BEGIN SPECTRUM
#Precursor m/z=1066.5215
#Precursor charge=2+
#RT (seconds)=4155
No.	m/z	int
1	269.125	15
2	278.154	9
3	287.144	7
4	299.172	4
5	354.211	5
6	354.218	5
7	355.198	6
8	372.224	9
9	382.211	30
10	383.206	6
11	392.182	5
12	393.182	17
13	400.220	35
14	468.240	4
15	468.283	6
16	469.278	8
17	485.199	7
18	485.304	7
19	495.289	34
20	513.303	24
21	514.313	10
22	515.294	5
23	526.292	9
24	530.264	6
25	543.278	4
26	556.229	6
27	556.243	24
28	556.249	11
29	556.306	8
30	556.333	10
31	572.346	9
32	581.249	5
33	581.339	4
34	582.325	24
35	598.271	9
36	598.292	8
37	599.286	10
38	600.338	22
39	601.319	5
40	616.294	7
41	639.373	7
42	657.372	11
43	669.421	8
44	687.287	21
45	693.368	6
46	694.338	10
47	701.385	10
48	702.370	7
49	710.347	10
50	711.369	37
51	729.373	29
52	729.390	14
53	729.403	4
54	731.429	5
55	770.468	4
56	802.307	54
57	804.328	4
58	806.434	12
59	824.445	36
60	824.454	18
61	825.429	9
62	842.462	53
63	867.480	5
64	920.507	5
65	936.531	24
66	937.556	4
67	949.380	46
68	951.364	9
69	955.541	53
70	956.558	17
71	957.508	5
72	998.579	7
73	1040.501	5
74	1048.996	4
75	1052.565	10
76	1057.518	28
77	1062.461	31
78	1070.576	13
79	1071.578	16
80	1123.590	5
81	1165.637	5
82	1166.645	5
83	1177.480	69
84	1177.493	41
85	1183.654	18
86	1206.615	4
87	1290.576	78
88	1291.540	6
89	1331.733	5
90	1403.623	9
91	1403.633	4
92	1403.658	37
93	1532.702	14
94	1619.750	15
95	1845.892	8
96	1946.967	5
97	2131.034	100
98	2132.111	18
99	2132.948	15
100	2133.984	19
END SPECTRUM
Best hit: GQTILSELIDIFDMYDMK, firm
Theoretical neutral mass: 2131.0217 Da; Precursor mass error: +3.1 ppm; Matched intensity: 57%; Bonds covered: 15 of 17; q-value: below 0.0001; Measured neutral mass: 2131.028 Da
Fragment matches: 269.125 is b3-H2O, 278.154 is y2, 372.224 is a4, 382.211 is b4-H2O, 393.182 is y3, 400.220 is b4, 495.289 is b5-H2O, 513.303 is b5, 556.243 is y4, 582.325 is b6-H2O, 600.338 is b6, 687.287 is y5, 701.385 is a7, 711.369 is b7-H2O, 729.373 is b7, 802.307 is y6, 824.454 is b8-H2O, 825.429 is b8-NH3, 842.462 is b8, 949.380 is y7, 955.541 is b9, 1052.565 is b10-H2O, 1057.518 is prec-H2O^2, 1062.461 is y8, 1070.576 is b10, 1071.578 is b10 isotope, 1165.637 is b11-H2O, 1166.645 is b11-NH3, 1177.493 is y9, 1183.654 is b11, 1290.576 is y10, 1403.658 is y11, 1532.702 is y12, 1619.750 is y13, 1845.892 is y15, 1946.967 is y16

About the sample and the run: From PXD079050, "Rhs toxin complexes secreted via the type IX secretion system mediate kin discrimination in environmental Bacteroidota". The analysed material came from Chryseobacterium nematophagum. Conditions of this sample: material: culture supernatant (secreted proteins); genotype: wild type; time: overnight culture; extract: TCA precipitation. Protein cleavage by trypsin. Instrument used: timsTOF HT.